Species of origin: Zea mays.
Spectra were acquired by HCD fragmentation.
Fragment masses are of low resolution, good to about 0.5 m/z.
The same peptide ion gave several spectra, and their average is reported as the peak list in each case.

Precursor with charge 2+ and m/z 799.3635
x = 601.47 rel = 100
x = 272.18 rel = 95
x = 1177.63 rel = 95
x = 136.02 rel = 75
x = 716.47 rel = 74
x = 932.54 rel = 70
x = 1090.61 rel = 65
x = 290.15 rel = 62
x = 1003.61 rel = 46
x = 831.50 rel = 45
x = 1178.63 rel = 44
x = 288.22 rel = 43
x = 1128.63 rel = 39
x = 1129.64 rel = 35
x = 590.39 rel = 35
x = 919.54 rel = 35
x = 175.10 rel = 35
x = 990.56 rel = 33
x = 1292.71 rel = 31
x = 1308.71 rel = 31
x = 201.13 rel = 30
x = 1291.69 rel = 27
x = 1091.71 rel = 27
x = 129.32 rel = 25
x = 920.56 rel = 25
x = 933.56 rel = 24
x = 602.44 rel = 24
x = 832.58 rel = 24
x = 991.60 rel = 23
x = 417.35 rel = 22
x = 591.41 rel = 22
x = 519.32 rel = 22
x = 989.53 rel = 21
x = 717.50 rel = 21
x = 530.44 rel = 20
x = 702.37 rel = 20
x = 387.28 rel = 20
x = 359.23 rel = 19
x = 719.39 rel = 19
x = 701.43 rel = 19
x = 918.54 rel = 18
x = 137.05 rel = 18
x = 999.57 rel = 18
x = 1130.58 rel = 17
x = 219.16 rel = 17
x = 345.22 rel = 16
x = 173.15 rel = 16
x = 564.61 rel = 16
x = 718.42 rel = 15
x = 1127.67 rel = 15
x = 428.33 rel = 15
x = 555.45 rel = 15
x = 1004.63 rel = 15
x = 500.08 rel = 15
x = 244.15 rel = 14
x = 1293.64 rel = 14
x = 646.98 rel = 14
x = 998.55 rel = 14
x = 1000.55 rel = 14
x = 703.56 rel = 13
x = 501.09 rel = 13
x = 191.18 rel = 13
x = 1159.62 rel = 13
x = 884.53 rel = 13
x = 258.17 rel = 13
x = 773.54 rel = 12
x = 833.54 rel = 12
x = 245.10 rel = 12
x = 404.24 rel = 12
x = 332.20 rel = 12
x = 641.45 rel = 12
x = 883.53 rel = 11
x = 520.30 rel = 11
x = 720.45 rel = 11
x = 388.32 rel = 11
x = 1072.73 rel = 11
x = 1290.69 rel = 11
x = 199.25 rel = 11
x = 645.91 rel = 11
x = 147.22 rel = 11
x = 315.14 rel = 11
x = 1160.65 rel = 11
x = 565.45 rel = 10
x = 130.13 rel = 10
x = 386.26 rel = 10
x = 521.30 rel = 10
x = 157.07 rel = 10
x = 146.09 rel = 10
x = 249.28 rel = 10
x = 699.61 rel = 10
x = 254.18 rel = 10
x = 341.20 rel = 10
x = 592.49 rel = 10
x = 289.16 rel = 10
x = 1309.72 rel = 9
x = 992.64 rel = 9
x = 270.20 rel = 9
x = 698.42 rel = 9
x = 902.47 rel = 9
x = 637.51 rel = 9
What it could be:
1. MSAMSSATDN[Deamidated]AIELR: confident, 99%
PTMs: deamidation on N10
Molecular formula: C63H108N18O26S2
Theoretical neutral mass: 1596.7124 Da
Source protein: ATP synthase subunit gamma, chloroplastic (P0C1M0)
Protein positions: 314-328
Assigned peaks: 175.10 y(1) | 288.22 y(2) | 417.35 y(3) | 530.44 y(4) | 601.47 y(5) | 716.47 y(6) | 831.50 y(7) | 932.54 y(8) | 1003.61 y(9) | 1090.61 y(10) | 1177.63 y(11) | 1308.71 y(12) | 219.16 b(2) | 290.15 b(3) | 698.42 y(6)-H2O | 1159.62 y(11)-H2O | 1290.69 y(12)-H2O | 1291.69 y(12)-NH3 | 201.13 b(2)-H2O | 272.18 b(3)-H2O | 191.18 a(2) | 602.44 y(5) isotope | 717.50 y(6) isotope | 832.58 y(7) isotope | 933.56 y(8) isotope | 1004.63 y(9) isotope | 1091.71 y(10) isotope | 1178.63 y(11) isotope | 1309.72 y(12) isotope